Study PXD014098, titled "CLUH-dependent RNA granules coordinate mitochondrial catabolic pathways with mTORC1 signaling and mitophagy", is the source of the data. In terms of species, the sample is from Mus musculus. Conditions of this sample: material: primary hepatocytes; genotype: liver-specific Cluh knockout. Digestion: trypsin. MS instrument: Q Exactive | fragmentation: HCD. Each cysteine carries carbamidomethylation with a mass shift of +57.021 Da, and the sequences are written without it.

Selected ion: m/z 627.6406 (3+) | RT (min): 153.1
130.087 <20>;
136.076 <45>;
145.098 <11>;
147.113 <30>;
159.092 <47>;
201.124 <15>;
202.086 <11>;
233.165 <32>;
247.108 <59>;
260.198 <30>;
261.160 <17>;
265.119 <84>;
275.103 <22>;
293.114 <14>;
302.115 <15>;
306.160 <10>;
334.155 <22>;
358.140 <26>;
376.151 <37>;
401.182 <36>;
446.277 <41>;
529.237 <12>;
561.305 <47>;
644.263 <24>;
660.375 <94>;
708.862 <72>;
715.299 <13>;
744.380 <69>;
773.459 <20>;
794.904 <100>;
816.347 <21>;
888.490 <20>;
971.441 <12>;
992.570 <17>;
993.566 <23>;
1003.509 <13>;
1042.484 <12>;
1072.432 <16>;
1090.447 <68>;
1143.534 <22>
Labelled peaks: y1 +K 147.113 | y2 +L 260.198 | y3 +W 446.277 | y4 +N[Deamidated] 561.305 | y5 +V 660.375 | y6 +I 773.459 | y7 +D 888.490 | y8 +D 1003.509 | y12^2+ 708.862 | y13^2+ +A 744.380 | y14^2+ +T 794.904 | b2 +EY 293.114 | y1-NH3 130.087 | b2-H2O 275.103 | b3-H2O 376.151 | b10-H2O 1090.447 | a2 265.119 | N[Deamidated]W internal 302.115 | VN[Deamidated]W internal 401.182 | imm. Y 136.076 | imm. W 159.092
Peptide call: EYTAGREADDIVN[Deamidated]WLK
Confidence: secure
Calculated monoisotopic mass: 1879.8952 Da; Precursor mass error: +2.5 ppm; Share of listed intensity explained: 71%; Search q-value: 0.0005; From protein: Protein disulfide-isomerase (P4hb, P09103); Organism: Mus musculus; Order not shown by the fragments: E1-Y2, G5-A8